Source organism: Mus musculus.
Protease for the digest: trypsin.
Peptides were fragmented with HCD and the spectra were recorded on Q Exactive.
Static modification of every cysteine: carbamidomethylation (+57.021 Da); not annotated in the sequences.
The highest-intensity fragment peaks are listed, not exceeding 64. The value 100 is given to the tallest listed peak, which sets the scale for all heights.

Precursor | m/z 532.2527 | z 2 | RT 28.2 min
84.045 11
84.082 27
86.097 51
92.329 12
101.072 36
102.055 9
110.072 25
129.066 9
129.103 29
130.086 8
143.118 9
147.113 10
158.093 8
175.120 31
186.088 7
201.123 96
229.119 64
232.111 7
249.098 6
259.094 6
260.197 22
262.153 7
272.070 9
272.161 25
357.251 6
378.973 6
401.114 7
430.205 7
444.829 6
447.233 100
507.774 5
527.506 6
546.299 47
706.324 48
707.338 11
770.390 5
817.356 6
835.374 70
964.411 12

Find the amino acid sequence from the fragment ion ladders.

Precursor at m/z 532.2527 and 2+, hence neutral mass 1062.491 Da.

y ions read from the C-terminal end; the starting point is water plus a proton (19.018):
y1 175.120: +156.102 = R
y2 262.153: +87.033 = S
y4 447.233: +185.080 = a gap that could be A + N, or G + Q
y5 546.299: +99.066 = V
y6 706.324: +160.025 = C(+57.02)
y7 835.374: +129.050 = E
y8 964.411: +129.037 = E
Spacing between the final y ion and MH+: 99.09 = V

Result: VEECV[gap 185.080]SR, incomplete where a mass is shown.

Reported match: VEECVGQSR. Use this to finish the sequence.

Gap 185.080 -> GQ (185.080)
Calculated mass 1062.476 Da; observed 1062.491 Da.

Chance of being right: 90%
Peak assignments: 84.05 (immonium E-H2O) | 101.07 (immonium Q) | 102.06 (immonium E) | 158.09 (y1-NH3) | 175.12 (y1) | 186.09 (internal-GQ) | 201.12 (a2) | 229.12 (b2) | 259.09 (internal-EE) | 262.15 (y2) | 430.21 (y4-NH3) | 447.23 (y4) | 546.30 (y5) | 706.32 (y6) | 817.36 (y7-H2O) | 835.37 (y7) | 964.41 (y8)